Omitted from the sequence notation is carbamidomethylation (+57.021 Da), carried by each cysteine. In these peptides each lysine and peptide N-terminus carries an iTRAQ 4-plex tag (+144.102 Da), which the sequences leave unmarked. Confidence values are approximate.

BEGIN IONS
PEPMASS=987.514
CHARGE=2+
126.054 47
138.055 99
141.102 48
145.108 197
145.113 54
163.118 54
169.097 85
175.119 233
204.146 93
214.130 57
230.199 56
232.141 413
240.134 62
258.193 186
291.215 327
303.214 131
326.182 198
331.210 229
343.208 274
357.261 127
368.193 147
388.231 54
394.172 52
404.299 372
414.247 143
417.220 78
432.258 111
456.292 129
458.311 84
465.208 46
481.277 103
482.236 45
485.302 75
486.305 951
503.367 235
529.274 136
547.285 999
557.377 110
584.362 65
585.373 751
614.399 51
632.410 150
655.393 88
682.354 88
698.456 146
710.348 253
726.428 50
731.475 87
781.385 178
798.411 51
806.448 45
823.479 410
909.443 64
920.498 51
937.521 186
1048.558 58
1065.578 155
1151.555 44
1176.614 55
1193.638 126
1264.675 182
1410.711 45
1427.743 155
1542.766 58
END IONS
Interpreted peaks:
175.119,y1+
343.208,y3+
456.292,y4+
655.393,y6+
726.428,y7+
823.479,y8+
937.521,y9+
1065.578,y10+
1193.638,y11+
1264.675,y12+
1427.743,y13+
1542.766,y14+
232.141,b1+
331.210,b2+
432.258,b3+
547.285,b4+
710.348,b5+
781.385,b6+
909.443,b7+
1151.555,b9+
326.182,y3-NH3+
806.448,y8-NH3+
920.498,y9-NH3+
1048.558,y10-NH3+
1176.614,y11-NH3+
1410.711,y13-NH3+
414.247,b3-H2O+
529.274,b4-H2O+
204.146,a1+
303.214,a2+
682.354,a5+
141.102,internal PA-CO
169.097,internal PA
240.134,internal PAA
368.193,internal PAAQ
481.277,internal PAAQL
145.108,cleaved tag
ID: SVTDYAQQNPAAQLPAR
Certainty: high, 99%
Formula: C82[13C]3H136N25[15N]O28
Theoretical neutral mass: 1973.0088 Da
Intensity explained: 58%
Backbone bonds with an ion: 14 of 16
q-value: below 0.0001
From protein: Unconventional myosin-VI (Myo6, E9PVU0)
Measured neutral mass: 1973.013 Da
Residues whose order the peaks leave open: A12-Q13, P15-A16

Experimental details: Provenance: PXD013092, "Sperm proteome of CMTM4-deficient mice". Material from Mus musculus was analysed. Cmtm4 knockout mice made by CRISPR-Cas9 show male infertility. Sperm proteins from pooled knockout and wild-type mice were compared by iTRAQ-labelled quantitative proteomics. The sample: material: sperm; itraq mix: Cmtm4 knockout and wild type. The digestion used trypsin. These spectra were measured on Q Exactive.